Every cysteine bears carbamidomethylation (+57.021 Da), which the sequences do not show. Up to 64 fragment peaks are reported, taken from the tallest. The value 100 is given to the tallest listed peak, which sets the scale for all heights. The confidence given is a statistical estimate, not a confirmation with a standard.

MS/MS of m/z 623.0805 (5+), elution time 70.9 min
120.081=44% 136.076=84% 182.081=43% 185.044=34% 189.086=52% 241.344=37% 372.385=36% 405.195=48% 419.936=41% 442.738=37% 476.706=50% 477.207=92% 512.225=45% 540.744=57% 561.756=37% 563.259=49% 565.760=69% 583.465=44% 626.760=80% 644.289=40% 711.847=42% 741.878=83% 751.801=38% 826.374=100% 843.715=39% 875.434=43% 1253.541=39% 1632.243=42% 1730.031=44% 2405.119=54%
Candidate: DHRANGWDANDMFRKNEEVYGVHSTY
How sure: uncertain, 60%
Precursor neutral mass: 3110.366 Da
Assignments:
* 120.081 = immonium F
* 136.076 = immonium Y
* 182.081 = y1
* 476.706 = b8^2
* 512.225 = b9^2
* 626.760 = b11^2
* 826.374 = y7

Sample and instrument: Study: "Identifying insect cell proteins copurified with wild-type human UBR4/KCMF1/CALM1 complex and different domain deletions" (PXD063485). The sample under study is from Trichoplusia ni. Sample details: strain: High Five cells; material: purified recombinant human UBR4/KCMF1/CALM1 complex with copurified insect proteins; extract: HisTrap affinity and size-exclusion purification. The protease here was Asp-N. Run on Orbitrap Exploris 480, fragmented with HCD.